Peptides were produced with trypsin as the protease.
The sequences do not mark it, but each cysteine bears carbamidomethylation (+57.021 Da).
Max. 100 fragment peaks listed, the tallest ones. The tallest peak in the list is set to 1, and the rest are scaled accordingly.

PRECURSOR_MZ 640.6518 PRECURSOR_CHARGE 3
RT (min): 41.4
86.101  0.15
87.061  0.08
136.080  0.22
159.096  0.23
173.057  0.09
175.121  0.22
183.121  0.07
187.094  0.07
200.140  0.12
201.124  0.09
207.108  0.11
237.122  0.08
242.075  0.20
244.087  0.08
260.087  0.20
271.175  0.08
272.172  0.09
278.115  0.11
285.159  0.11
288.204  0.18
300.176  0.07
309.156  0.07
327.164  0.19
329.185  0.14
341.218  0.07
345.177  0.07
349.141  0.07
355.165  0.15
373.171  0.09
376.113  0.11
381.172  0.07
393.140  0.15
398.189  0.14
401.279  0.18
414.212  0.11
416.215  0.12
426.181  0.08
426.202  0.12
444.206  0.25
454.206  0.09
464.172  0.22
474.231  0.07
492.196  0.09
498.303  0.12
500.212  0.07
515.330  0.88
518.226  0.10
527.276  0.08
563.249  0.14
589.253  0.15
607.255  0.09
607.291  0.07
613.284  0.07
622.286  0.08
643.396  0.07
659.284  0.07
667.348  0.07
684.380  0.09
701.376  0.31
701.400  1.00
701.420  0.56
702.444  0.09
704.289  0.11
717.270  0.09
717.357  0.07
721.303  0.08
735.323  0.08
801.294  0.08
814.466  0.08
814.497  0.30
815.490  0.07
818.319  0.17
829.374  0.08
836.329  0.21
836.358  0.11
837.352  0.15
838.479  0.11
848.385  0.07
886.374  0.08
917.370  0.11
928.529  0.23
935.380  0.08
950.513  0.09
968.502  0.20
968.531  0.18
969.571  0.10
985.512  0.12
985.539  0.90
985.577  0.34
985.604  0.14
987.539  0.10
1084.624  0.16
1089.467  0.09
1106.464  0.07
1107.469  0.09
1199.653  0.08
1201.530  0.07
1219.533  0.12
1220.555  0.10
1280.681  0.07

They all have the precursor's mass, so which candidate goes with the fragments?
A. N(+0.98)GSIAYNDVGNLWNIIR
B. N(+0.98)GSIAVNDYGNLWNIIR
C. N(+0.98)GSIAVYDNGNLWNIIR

Candidate A.

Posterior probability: 98%
Annotation: 173.057 -> b2; 175.121 -> y1; 201.124 -> internal SI; 242.075 -> b3-H2O; 260.087 -> b3; 271.175 -> y2-NH3; 278.115 -> internal YN; 288.204 -> y2; 341.218 -> internal NII; 345.177 -> a4; 355.165 -> b4-H2O; 373.171 -> b4; 393.140 -> internal YND; 401.279 -> y3; 414.212 -> internal NLW; 416.215 -> a5; 426.202 -> b5-H2O; 444.206 -> b5; 498.303 -> y4-NH3; 515.330 -> y4; 589.253 -> b6-H2O; 684.380 -> y5-NH3; 701.400 -> y5; 704.289 -> b7-NH3; 721.303 -> b7; 814.497 -> y6; 818.319 -> b8-H2O; 836.329 -> b8; 928.529 -> y7; 968.531 -> y8-NH3; 985.539 -> y8; 1084.624 -> y9; 1089.467 -> b11-NH3; 1106.464 -> b11; 1199.653 -> y10; 1201.530 -> b12-H2O